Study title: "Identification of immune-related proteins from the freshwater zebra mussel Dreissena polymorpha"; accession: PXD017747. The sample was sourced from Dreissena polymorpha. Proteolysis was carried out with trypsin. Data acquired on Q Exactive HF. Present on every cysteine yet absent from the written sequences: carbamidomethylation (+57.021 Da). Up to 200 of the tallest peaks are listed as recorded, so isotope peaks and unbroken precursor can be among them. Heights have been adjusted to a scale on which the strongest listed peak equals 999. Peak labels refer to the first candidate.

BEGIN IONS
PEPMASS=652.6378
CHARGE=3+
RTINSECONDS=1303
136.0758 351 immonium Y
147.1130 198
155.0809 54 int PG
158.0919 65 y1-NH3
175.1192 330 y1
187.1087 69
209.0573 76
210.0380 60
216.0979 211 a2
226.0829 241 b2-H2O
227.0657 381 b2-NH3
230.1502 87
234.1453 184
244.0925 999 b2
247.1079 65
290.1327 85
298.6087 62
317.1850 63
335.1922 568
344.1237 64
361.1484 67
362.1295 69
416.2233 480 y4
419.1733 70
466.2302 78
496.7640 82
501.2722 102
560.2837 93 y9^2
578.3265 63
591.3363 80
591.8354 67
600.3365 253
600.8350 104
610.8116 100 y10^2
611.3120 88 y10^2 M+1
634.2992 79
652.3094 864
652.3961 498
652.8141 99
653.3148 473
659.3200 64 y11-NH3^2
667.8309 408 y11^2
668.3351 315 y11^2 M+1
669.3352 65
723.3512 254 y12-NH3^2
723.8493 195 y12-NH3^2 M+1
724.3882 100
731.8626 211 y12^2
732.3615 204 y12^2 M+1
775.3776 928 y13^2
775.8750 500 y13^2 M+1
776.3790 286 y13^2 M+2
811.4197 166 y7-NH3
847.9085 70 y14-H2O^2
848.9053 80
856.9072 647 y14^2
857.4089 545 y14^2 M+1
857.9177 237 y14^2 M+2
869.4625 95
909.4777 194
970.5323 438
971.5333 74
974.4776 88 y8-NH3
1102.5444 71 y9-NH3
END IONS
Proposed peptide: DQYSQNTQYQQRPGSR, 99%
Elemental formula: C80H122N28O30 | Share of listed intensity explained: 60% | Cleavages seen: 8 of 15 | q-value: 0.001 | From protein: LIM zinc-binding domain-containing protein (DPMN_008445, A0A9D4MW54) | Residues: 138-153 | Species: Dreissena polymorpha | Neutral mass: 1954.892 Da